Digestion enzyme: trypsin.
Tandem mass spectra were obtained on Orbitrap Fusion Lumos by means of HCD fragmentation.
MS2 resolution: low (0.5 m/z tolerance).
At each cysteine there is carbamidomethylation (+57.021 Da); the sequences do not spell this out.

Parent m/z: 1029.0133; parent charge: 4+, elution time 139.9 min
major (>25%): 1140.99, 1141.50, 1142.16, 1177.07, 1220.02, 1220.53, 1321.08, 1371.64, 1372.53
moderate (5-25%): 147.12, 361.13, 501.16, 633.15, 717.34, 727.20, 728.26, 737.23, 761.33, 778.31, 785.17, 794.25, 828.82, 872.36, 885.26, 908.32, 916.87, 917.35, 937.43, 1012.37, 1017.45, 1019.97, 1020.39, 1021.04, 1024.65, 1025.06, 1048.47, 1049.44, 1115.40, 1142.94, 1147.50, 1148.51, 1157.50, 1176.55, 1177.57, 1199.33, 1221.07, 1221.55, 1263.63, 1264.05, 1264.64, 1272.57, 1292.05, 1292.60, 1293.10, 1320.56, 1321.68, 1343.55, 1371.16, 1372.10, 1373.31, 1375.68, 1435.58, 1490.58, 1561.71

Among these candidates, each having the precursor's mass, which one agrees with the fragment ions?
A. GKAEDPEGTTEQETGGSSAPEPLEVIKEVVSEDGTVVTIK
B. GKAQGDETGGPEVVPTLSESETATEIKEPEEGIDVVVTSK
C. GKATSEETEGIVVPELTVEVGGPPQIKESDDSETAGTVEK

A = GKAEDPEGTTEQETGGSSAPEPLEVIKEVVSEDGTVVTIK. Tally of matched b and y ions: 26 for A, 6 for B and 4 for C.

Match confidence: 0.99
Explained peaks:
  147.12 y1
  361.13 y3
  717.34 y7
  1048.47 y10
  1147.50 y11
  1375.68 y13
  1141.50 y21²⁺
  761.33 y21³⁺
  1177.07 y22²⁺
  1220.53 y23²⁺
  1264.05 y24²⁺
  1292.60 y25²⁺
  1321.08 y26²⁺
  1371.64 y27²⁺
  1435.58 y28²⁺
  501.16 b5
  727.20 b7
  885.26 b9
  1115.40 b11
  737.23 b14²⁺
  794.25 b16²⁺
  917.35 b19²⁺
  1021.04 b21-H2O²⁺
  1024.65 precursor-H2O⁴⁺
  728.26 b7 isotope
  1049.44 y10 isotope
  1148.51 y11 isotope